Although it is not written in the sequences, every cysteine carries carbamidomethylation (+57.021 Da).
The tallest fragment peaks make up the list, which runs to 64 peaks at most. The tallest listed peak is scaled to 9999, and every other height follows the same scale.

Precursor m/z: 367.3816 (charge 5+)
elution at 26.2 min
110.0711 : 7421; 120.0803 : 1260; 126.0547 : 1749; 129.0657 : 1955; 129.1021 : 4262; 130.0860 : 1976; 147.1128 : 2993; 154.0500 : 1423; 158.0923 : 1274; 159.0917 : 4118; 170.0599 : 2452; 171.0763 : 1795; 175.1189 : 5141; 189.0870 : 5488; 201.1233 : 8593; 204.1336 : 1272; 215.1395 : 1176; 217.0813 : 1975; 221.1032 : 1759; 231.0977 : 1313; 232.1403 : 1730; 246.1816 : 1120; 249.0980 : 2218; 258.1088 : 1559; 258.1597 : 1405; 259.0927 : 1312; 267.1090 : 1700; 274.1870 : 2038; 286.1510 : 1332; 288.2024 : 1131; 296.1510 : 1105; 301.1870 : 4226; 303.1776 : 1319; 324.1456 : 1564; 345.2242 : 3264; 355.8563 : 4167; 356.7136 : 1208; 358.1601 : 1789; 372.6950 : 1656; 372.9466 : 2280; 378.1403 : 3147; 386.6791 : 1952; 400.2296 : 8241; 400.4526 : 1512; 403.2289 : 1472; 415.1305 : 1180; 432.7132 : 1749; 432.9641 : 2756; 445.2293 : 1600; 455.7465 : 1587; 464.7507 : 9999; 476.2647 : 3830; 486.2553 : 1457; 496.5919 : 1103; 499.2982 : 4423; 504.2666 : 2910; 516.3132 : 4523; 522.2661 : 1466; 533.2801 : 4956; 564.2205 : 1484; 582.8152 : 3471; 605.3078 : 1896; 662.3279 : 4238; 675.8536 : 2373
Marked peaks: 175.1189 (y1); 303.1776 (y2); 499.2982 (y4); 356.7136 (y6²⁺); 400.2296 (y7²⁺); 464.7507 (y8²⁺); 533.2801 (y9²⁺); 355.8563 (y9³⁺); 582.8152 (y10²⁺); 675.8536 (y11²⁺); 496.5919 (y12³⁺); 217.0813 (b2); 158.0923 (y1-NH3); 286.1510 (y2-NH3); 455.7465 (y8-H2O²⁺); 189.0870 (a2); 231.0977 (int(EE-CO)); 249.0980 (int(EH-H2O)); 259.0927 (int(EE)); 267.1090 (int(EH)); 296.1510 (int(HW-CO)); 324.1456 (int(HW)); 110.0711 (immonium H); 159.0917 (immonium W)
Likeliest peptide: SEEHWVHESGRPVQR [0.99]
Mods: none
Organism: Homo sapiens
Neutral mass: 1831.872 Da
Order not shown by the fragments: S1-E2, G10-R11, P12-V13

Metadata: The sample was taken from Homo sapiens. Sample conditions: clinical group: histologically normal; time: adult; material: urinary bladder; extract: SDS-PAGE gel protein fractionation; method: gel fractionation, LTQ Orbitrap Elite; fraction: 18. The technique used to fragment the peptides was HCD.